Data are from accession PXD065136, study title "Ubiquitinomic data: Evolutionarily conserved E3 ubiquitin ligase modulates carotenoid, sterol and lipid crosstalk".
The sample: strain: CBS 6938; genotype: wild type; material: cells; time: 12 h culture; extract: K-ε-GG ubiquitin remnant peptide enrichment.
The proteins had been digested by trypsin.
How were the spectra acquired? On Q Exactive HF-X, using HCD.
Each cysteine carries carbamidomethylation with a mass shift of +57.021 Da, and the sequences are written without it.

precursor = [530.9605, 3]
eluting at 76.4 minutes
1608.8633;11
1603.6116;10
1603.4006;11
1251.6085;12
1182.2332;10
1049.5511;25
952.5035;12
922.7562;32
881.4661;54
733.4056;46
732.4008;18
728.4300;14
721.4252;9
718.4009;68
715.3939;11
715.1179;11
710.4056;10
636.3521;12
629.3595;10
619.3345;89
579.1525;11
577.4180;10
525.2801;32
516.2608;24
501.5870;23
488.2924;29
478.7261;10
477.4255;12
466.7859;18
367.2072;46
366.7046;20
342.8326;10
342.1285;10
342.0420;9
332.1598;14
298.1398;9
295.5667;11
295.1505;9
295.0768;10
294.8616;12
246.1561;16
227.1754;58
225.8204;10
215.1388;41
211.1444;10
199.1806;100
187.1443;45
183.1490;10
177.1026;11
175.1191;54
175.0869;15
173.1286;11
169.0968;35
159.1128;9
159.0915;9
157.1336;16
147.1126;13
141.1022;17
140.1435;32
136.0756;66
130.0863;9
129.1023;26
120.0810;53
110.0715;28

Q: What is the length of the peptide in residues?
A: 13 residues long.

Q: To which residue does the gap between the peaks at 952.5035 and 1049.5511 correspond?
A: Delta = 97.0476; match: proline (P) (residue mass 97.0528).

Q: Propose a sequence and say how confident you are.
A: LLISDPAYVMK(gg)AR (prob. 99%)

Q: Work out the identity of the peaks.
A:
- 136.0756: Imm-Y
- 141.1022: internal-PA-CO
- 169.0968: internal-PA
- 175.1191: y(1)
- 199.1806: a(2)
- 227.1754: b(2)
- 246.1561: y(2)
- 332.1598: internal-PAY
- 488.2924: y(3)
- 525.2801: y(8)++
- 619.3345: y(4)
- 710.4056: b(7)
- 718.4009: y(5)
- 881.4661: y(6)
- 952.5035: y(7)
- 1049.5511: y(8)
- 1251.6085: y(10)

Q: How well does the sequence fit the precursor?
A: Against the calculated m/z of 530.9606, the error is -0.2 ppm.